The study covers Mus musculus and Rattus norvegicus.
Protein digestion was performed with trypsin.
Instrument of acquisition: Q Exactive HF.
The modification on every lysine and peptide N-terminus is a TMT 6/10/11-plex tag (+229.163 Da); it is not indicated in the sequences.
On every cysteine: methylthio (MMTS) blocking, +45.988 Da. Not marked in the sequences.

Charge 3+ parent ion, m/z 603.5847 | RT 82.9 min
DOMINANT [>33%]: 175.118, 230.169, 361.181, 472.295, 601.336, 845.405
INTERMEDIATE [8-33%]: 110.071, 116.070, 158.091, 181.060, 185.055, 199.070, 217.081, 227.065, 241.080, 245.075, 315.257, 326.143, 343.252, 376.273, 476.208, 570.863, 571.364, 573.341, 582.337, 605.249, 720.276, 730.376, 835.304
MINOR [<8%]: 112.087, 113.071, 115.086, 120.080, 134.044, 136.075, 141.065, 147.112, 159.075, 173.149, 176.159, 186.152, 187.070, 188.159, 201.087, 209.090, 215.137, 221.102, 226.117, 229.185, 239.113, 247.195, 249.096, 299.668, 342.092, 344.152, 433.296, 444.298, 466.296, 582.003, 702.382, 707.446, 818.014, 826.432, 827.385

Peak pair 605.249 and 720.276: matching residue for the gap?
The two peaks differ by 115.027; this matches aspartate (D), residue mass 115.027.

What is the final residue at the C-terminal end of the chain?
Arginine, symbol R.

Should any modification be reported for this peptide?
No modifications to list.

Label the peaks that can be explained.
- y1 +R, 175.118
- y3 +GE, 361.181
- y4 +D, 476.208
- y5 +E, 605.249
- y6 +D, 720.276
- y7 +D, 835.304
- b1 +L, 343.252
- b2 +E, 472.295
- b3 +E, 601.336
- b4 +E, 730.376
- b5 +D, 845.405
- y1-NH3, 158.091
- y3-NH3, 344.152
- b5-H2O, 827.385
- a1, 315.257
- a2, 444.298
- a3, 573.341
- a4, 702.382
- int. GE-CO, 159.075
- int. GE, 187.070
- int. ED-CO, 217.081
- int. ED-H2O, 227.065
- int. ED, 245.075
- imm(R-NH3), 112.087
- cleaved tag, 230.169

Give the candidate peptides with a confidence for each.
LEEEDEDDEDGER (prob. 99%)

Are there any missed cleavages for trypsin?
Zero missed sites.

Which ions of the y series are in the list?
y1, y3, y4, y5, y6 and y7.

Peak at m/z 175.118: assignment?
The identity of the m/z 175.118 peak is y1: the last residue (R), charge 1+.